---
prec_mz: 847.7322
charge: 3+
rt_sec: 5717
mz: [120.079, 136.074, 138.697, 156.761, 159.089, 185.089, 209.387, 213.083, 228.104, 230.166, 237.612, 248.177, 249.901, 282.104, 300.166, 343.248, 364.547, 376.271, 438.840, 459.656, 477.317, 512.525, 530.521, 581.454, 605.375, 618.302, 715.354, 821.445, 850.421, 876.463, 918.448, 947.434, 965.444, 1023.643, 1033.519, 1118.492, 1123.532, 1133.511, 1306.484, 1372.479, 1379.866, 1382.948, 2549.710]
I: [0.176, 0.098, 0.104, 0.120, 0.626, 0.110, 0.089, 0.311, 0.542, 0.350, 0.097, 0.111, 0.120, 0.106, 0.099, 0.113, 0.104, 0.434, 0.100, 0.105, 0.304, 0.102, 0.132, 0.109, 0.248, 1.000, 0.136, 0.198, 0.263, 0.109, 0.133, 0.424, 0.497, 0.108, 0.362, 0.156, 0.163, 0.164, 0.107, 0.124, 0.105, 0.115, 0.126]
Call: [TMT6plex]-IC[Carbamidomethyl]DPYSWLEDPDSEQTK[TMT6plex] (prob. 99%)
Modified residues: a TMT 6/10/11-plex tag on the N-terminus, carbamidomethylation on C2 and a TMT 6/10/11-plex tag on K17 | Molecular formula: C106[13C]8H171N23[15N]2O38S | Calculated monoisotopic mass: 2540.2147 Da | Mass error: -15.7 ppm | Share of listed intensity explained: 60% | Cleavages seen: 9 of 16 | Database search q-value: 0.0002 | Source protein: Prolyl endopeptidase (Prep, Q9QUR6) | Species: Mus musculus | Neutral mass: 2540.175 Da | Order not fixed by the main ion series: C2-D3, Y5-S6, W7-D10, P11-D12, S13-E14
Labelled peaks:
* 376.271 = y1 +K[TMT6plex]
* 477.317 = y2 +T
* 605.375 = y3 +Q
* 821.445 = y5 +SE
* 1033.519 = y7 +PD
* 343.248 = b1 +[TMT6plex]-I
* 618.302 = b3 +C[Carbamidomethyl]D
* 715.354 = b4 +P
* 965.444 = b6 +YS
* 947.434 = b6-H2O
* 1133.511 = b7-H2O
* 185.089 = int(DP-CO)
* 213.083 = int(DP)
* 300.166 = int(WL)
* 136.074 = Y immonium
* 159.089 = W immonium
* 230.166 = intact tag

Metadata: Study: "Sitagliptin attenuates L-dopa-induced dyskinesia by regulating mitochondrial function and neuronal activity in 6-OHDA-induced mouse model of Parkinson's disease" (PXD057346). The sample material stems from Mus musculus. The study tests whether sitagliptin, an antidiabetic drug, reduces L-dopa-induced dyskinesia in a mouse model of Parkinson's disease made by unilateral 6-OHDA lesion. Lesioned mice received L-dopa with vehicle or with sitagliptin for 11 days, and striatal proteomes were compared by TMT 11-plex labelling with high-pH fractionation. The sample: run type: fraction series; material: striatum; mixed conditions: vehicle + L-dopa and sitagliptin + L-dopa; fraction: fraction 05. The digesting enzyme was trypsin. Mass spectrometer Orbitrap Exploris 240, fragmentation HCD.